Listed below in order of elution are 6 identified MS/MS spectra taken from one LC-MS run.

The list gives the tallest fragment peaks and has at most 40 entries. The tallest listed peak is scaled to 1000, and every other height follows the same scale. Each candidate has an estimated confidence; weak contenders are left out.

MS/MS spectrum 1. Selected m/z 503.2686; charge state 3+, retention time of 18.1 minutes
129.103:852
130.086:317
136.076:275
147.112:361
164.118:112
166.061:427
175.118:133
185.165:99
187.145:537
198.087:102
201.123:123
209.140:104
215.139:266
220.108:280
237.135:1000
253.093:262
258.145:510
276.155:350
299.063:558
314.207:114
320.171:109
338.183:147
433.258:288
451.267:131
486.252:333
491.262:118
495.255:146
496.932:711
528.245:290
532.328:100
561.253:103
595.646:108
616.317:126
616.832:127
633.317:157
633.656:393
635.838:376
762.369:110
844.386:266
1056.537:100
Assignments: y1 +K = 147.112, y2 +E = 276.155, y4 +HD = 528.245, y7 +STQ = 844.386, y9 +VI = 1056.537, y11^2+ +TI = 635.838, b2 +VH = 237.135, b3 +T = 338.183, b4 +I = 451.267, b11^2+ = 616.317, y1-H2O = 129.103, y1-NH3 = 130.086, y2-H2O = 258.145, b3-H2O = 320.171, b4-H2O = 433.258, b5-H2O = 532.328, a2 = 209.140, prec-H2O^3+ = 496.932, internal-TI-CO = 187.145, internal-IS = 201.123, internal-TI = 215.139, internal-HD = 253.093, internal-TIV = 314.207
Likeliest peptide: VHTIVISTQHDEK at M+1
Posterior probability: 99%
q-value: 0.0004

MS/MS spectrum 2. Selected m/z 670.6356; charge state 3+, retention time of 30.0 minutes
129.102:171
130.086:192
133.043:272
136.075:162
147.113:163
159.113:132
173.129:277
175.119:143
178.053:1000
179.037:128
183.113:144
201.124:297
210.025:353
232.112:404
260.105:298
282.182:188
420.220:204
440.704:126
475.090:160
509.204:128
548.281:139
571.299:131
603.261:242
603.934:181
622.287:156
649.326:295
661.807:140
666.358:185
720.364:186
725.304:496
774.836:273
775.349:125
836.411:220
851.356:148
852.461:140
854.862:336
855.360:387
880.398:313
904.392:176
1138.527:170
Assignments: y1 +K = 147.113, y12^2+ = 725.304, y13^2+ +V = 774.836, y14^2+ +C(+57.02) = 854.862, y15^2+ +V = 904.392, y15^3+ = 603.261, b2 +LS = 201.124, y1-H2O = 129.102, y1-NH3 = 130.086, b2-H2O = 183.113, b3-H2O = 282.182, a2 = 173.129, imm C(cam) = 133.043, y14^2+ iso1 = 855.360
Likeliest peptide: LSVC(+57.02)VFADQQHC(+57.02)DEATK at M+2
Posterior probability: 90%
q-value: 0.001

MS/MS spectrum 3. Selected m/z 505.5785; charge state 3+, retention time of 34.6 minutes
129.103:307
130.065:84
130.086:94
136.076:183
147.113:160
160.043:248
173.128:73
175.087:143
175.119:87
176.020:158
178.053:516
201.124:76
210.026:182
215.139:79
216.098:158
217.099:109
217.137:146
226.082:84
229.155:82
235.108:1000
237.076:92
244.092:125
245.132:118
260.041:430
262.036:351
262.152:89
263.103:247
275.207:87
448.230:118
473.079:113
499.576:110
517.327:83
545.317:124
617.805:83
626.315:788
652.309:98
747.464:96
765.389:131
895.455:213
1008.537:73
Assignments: y1 +K = 147.113, y2 +K = 275.207, y7 = 895.455, y7^2+ = 448.230, y8 +I = 1008.537, y10^2+ +NE = 626.315, b2 +DF = 263.103, y1-H2O = 129.103, y1-NH3 = 130.086, y10-NH3^2+ = 617.805, a2 = 235.108
Likeliest peptide: DFNEISQEFEKK at M+1
Posterior probability: 90%
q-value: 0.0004

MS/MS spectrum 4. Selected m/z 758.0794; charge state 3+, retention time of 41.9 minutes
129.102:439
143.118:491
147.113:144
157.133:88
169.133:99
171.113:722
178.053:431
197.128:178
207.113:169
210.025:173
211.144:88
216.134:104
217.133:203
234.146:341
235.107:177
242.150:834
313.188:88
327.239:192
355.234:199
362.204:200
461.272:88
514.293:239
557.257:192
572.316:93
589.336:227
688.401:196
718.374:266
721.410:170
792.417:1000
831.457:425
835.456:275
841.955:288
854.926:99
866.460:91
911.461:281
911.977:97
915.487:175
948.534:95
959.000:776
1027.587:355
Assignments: y1 +K = 147.113, y2 +S = 234.146, y3 +Q = 362.204, y4 +V = 461.272, y6 +EQ = 718.374, y7 +L = 831.457, y9 +PV = 1027.587, y9^2+ = 514.293, y14^2+ = 792.417, y16^2+ +FV = 915.487, y17^2+ +S = 959.000, b2 +GL = 171.113, b3 +A = 242.150, b4 +I = 355.234, b6 +SF = 589.336, b7 +V = 688.401, b16^2+ = 841.955, y1-H2O = 129.102, y2-H2O = 216.134, a2 = 143.118, a4 = 327.239, internal-VP-CO = 169.133, internal-VP = 197.128, internal-SF-CO = 207.113, internal-SF = 235.107, internal-PSK = 313.188, internal-PSKED = 557.257
Likeliest peptide: GLAISFVPSKEDPVLEQVQSK at M+1
Posterior probability: 99%
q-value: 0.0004

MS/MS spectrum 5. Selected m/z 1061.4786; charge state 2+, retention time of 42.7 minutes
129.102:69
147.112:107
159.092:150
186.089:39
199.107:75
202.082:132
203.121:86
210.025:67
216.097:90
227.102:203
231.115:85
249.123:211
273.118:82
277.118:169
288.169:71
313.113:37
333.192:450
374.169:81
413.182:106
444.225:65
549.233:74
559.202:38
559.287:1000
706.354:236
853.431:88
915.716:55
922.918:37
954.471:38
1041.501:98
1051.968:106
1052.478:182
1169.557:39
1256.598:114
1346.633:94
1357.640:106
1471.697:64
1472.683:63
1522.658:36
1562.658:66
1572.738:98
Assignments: y1 +K = 147.112, y2 +W = 333.192, y4 +PE = 559.287, y5 +F = 706.354, y6 +F = 853.431, y7 +T = 954.471, y8 +S = 1041.501, y9 +Q = 1169.557, y10 +S = 1256.598, y11 +T = 1357.640, y12 +N = 1471.697, y13 +T = 1572.738, y16^2+ +SNA = 922.918, b2 +FE = 277.118, b5 +SNA = 549.233, b14 = 1562.658, y1-H2O = 129.102, y3-H2O = 444.225, a2 = 249.123, prec-H2O^2+ = 1051.968, prec-NH3^2+ = 1052.478, internal-NA = 186.089, internal-PE-CO = 199.107, internal-SN = 202.082, internal-TN = 216.097, internal-PE = 227.102, internal-SNA = 273.118, internal-FPE = 374.169, internal-PEW = 413.182, imm W = 159.092
Likeliest peptide: FESNATNTSQSTFFPEWK at M+1
Posterior probability: 98%
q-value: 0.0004

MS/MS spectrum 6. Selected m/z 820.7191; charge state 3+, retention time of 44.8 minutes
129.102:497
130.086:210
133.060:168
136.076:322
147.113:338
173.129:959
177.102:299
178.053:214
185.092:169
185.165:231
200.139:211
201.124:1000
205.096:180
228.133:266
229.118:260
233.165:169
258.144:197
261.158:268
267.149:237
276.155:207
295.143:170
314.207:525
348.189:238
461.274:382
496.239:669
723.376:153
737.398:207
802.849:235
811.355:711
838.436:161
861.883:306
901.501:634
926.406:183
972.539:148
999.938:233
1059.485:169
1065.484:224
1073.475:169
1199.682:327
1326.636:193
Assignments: y1 +K = 147.113, y2 +E = 276.155, y4 +GY = 496.239, y6 +NI = 723.376, y9 +NNN = 1065.484, y14^2+ = 811.355, y15^2+ +T = 861.883, y16^2+ +E = 926.406, y17^2+ +F = 999.938, y18^2+ +F = 1073.475, b2 +SI = 201.124, b3 +I = 314.207, b4 +F = 461.274, b6 +FE = 737.398, b7 +T = 838.436, y1-H2O = 129.102, y1-NH3 = 130.086, y2-H2O = 258.144, y14-NH3^2+ = 802.849, a2 = 173.129, internal-NI-CO = 200.139, internal-NI = 228.133, internal-IF-CO = 233.165, internal-IF = 261.158, internal-FF-CO = 267.149, internal-FF = 295.143, imm Y = 136.076
Likeliest peptide: SIIFFETPTDDQNNNNIGYEK at M+1
Posterior probability: 99%
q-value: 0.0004

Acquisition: The origin of the sample is Dictyostelium discoideum. O-fucosylated proteins of Dictyostelium discoideum slugs were captured by immunoprecipitation with anti-O-Ser-fucose antibodies. Wild-type AX3 was compared with a spy knockout lacking the O-fucosyltransferase, using three biological replicates with three technical replicates each. Anti-FOS antibody bead immunoprecipitation from CHAPS lysate, elution with methylfucoside in urea, reduction, alkylation, LysC/trypsin digestion, C18 cleanup; nanoLC 75 min gradient, Q Exactive Plus, stepped HCD, top 20. The sample: strain: AX3; genotype: wild type; treatment: immunoprecipitation with anti-O-Ser-fucose antibody; extract: anti-FOS immunoprecipitate. Proteins were cut into peptides with trypsin. The fragmentation method was HCD, and the measurements were made on Q Exactive Plus.